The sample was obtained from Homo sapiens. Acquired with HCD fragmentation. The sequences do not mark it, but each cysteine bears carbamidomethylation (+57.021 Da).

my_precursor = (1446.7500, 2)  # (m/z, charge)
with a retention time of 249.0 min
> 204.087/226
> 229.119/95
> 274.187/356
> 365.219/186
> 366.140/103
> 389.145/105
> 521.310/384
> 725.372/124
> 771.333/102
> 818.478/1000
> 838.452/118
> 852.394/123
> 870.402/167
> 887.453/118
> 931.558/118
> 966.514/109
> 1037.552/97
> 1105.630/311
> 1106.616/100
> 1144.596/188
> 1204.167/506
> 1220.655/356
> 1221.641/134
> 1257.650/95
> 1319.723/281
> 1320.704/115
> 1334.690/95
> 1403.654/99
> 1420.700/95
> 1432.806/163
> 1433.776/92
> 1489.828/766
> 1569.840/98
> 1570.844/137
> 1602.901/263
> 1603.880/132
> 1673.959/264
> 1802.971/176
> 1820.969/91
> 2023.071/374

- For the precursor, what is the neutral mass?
  2891.485 Da = 2 × (m/z − 1.00728).

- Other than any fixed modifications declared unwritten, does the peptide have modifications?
  No, there is none to report.

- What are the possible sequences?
  WSDLGPDVGYEAIGLVDSSLPTVGVFAK (confidence 99%)

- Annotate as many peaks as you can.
  229.119: internal DL | 365.219: y3 | 389.145: b3 | 521.310: y5 | 771.333: b7 | 818.478: y8 | 852.394: b8-H2O | 870.402: b8 | 931.558: y9 | 1105.630: y11 | 1220.655: y12 | 1319.723: y13 | 1403.654: b13 | 1432.806: y14 | 1489.828: y15 | 1602.901: y16 | 1673.959: y17 | 2023.071: y20

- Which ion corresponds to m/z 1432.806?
  The annotation at m/z 1432.806 is y14, which stands for the last 14 residues (LVDSSLPTVGVFAK), charge 1+.

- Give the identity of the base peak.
  You are looking at y8 at m/z 818.478, which corresponds to the last 8 residues (PTVGVFAK), charge 1+.

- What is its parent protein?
  Apoptosis-inducing factor 1, mitochondrial (AIFM1, O95831), residues 483 to 510.